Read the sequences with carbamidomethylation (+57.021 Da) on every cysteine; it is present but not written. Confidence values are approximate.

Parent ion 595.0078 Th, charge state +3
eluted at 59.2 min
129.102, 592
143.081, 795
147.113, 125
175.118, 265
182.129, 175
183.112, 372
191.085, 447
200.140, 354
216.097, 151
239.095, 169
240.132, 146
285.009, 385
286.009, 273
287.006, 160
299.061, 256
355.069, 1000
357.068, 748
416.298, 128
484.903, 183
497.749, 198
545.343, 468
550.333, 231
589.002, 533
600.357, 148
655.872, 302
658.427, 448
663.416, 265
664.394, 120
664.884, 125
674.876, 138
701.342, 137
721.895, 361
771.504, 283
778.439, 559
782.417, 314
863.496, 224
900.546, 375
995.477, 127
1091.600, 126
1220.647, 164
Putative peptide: QVLDQNGKEILEIKR
Confidence: 0.99
Close rivals: none close
Mods: none
Chemical formula: C77H135N23O25
Matched intensity: 39%
Bonds covered: 10 of 14
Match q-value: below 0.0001
Protein match: Transcriptional regulator CtsR (BATR1942_19025, A0ABN3ZL18)
Location: 15-29
Stretches of unproven order: Q1-V2, N6-K8, I13-K14
Annotated peaks:
175.118  y1
416.298  y3
545.343  y4
658.427  y5
771.504  y6
900.546  y7
600.357  y10++
664.394  y11++
721.895  y12++
778.439  y13++
655.872  y11-NH3++
995.477  b9-NH3
497.749  b9-H2O++
1220.647  b11-H2O
200.140  a2
589.002  prec-H2O+++

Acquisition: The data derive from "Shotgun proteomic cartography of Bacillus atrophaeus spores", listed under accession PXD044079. The sample under study is from Bacillus atrophaeus ATCC 9372. Digested with trypsin. The peptides were measured on Q Exactive HF.